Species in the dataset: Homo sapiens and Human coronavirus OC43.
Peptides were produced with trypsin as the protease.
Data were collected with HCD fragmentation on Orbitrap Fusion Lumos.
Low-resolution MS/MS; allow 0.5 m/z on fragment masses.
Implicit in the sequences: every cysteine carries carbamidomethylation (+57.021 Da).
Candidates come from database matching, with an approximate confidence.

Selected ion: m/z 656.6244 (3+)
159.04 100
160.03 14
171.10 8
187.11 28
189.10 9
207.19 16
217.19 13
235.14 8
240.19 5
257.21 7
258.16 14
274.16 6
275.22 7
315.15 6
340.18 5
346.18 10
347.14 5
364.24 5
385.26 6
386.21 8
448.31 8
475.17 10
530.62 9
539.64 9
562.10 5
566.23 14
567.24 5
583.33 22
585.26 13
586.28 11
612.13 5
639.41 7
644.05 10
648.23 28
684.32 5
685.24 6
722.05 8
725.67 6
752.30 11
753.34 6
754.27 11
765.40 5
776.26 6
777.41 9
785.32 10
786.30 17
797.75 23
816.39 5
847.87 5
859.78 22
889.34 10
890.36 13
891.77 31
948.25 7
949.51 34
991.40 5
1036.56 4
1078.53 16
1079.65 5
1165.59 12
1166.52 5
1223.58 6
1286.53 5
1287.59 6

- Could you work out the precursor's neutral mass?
  The value is 1966.851 Da, the product of (m/z − 1.00728) and 3.

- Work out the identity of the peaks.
  275.22	y2
566.23	y4
752.30	y5
889.34	y6
1036.56	y7
1286.53	y9
644.05	y9++
754.27	y11++
797.75	y12++
891.77	y14++
187.11	b2
274.16	b3
258.16	y2-NH3
386.21	y3-NH3
159.04	Imm-W
567.24	y4 isotope
753.34	y5 isotope

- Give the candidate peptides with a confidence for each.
  SVSTSGYSYM(ox)HWYQQK (almost certain)